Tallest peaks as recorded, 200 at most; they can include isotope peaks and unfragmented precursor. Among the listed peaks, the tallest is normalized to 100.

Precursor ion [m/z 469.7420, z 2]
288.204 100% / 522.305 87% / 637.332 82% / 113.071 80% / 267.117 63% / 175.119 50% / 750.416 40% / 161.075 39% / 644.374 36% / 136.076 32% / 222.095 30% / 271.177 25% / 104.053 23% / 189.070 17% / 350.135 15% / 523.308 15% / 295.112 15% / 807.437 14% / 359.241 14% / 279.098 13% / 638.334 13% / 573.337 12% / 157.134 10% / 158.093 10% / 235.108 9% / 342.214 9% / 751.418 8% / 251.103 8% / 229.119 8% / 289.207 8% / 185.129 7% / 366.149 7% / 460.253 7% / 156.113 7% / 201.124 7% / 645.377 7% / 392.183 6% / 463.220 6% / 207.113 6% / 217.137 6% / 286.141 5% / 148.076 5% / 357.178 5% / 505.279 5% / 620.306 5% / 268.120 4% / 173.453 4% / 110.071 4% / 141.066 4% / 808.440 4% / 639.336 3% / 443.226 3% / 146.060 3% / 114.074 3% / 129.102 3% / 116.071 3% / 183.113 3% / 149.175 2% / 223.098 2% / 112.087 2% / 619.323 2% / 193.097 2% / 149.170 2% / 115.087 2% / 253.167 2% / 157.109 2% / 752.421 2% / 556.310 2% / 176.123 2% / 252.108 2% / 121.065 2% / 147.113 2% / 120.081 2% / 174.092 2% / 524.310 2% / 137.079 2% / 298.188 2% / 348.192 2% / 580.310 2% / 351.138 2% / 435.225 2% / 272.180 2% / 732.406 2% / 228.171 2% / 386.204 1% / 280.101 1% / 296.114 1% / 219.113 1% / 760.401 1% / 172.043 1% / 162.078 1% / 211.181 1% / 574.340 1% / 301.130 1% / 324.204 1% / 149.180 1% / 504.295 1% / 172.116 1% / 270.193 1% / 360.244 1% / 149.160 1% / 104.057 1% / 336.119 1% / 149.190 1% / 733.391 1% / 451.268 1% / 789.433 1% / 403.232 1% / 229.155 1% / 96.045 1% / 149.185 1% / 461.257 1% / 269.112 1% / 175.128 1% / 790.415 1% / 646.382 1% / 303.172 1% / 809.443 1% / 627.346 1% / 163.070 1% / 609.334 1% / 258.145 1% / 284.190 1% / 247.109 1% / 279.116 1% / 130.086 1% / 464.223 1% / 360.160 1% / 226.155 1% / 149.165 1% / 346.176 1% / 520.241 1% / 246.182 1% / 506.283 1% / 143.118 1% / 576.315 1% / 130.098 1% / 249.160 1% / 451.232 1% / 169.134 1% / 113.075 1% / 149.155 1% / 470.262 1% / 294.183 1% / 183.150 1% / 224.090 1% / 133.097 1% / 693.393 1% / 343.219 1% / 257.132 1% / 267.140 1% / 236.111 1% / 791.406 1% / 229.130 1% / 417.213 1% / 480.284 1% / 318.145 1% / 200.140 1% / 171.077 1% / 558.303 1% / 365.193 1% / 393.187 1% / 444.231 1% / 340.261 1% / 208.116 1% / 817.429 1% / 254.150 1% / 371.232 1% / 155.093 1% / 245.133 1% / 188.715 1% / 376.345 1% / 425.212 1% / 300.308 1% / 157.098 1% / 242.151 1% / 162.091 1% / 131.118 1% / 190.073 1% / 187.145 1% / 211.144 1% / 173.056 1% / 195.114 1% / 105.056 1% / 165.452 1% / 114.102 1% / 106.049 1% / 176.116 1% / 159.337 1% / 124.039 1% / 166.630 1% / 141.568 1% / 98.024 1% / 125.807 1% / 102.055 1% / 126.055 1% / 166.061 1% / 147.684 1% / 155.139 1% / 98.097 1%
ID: MYAIGDIR - very high, 99%
Error: +0.3 ppm
Backbone bonds with an ion: 7 of 7
Protein match: Pyridine nucleotide-disulfide oxidoreductase (trxB2, D5RD10)
Protein's organism: Fusobacterium nucleatum
Order not shown by the fragments: none
Ion assignments:
104.053 Imm-M
105.056 Imm-M+i
112.087 Imm-R-NH3
136.076 Imm-Y
137.079 Imm-Y+i
157.109 y1-H2O
158.093 y1-NH3
175.119 y1
176.123 y1+i
242.151 int. AIG
267.117 a2
268.120 a2+i
270.193 y2-H2O
271.177 y2-NH3
272.180 y2-NH3+i
286.141 int. IGD
288.204 y2
289.207 y2+i
295.112 b2
296.114 b2+i
348.192 int. YAI
357.178 int. AIGD
366.149 b3
386.204 y3-NH3
403.232 y3
443.226 y4-NH3
444.231 y4-NH3+i
460.253 y4
461.257 y4+i
556.310 y5-NH3
573.337 y5
574.340 y5+i
627.346 y6-NH3
644.374 y6
645.377 y6+i
646.382 y6+2i
789.433 y7-H2O
790.415 y7-NH3
807.437 y7
808.440 y7+i
809.443 y7+2i
Another precursor seems to contribute: GMIDYAIR (2+, m/z 469.74): b2 189.070, y3 359.241, y4 522.305, y5 637.332, y6 750.416

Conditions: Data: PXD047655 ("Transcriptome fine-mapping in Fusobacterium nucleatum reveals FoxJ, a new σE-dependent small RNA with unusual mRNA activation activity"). The sample was sourced from Fusobacterium nucleatum subsp. nucleatum ATCC 23726. Sample details: strain: ATCC 23726; material: cells; genome: NZ_CP028109.1. For digestion, trypsin was used. The spectra come from Orbitrap Fusion, and fragmentation was by HCD.